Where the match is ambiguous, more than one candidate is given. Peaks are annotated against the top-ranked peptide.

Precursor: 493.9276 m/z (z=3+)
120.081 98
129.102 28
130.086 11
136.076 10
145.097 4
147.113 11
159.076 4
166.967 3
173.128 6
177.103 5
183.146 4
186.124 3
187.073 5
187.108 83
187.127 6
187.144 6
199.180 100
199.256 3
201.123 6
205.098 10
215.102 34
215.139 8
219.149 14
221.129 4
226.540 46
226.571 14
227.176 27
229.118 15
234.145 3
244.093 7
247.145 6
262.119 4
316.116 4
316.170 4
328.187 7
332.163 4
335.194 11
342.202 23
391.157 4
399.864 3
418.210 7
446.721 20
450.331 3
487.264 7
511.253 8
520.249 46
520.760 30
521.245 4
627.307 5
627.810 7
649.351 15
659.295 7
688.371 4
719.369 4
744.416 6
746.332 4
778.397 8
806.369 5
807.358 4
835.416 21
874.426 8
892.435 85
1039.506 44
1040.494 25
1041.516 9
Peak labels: 120.081 is immonium F; 129.102 is y1-H2O; 130.086 is y1-NH3; 147.113 is y1; 159.076 is int. GE-CO; 177.103 is int. FG-CO; 186.124 is int. GK; 187.073 is int. GE; 187.108 is int. DV-CO; 199.180 is a2; 201.123 is int. LD-CO; 205.098 is int. FG; 215.102 is int. DV; 219.149 is int. VF-CO; 227.176 is b2; 229.118 is int. LD; 234.145 is y2; 244.093 is int. GGE; 247.145 is int. VF; 262.119 is int. FGG; 316.116 is int. GEE; 316.170 is y6-H2O++; 328.187 is int. LDV; 335.194 is y3; 342.202 is b3; 418.210 is y8++; 446.721 is y9++; 511.253 is y10-H2O++; 520.249 is y10++; 627.307 is y12++; 649.351 is y6; 778.397 is y7; 835.416 is y8; 874.426 is y9-H2O; 892.435 is y9; 1039.506 is y10
Proposed peptides: {"LLDVFGGEEGKTSK": "99%"}
Modifications: none
Precursor error: -0.5 ppm
Explained intensity: 77%
Observed mass: 1478.761 Da
Order not shown by the fragments: E9-K11

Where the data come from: The sample analysed here came from Fomitopsis pinicola. The digest was prepared with trypsin. Measured on Orbitrap Exploris 480.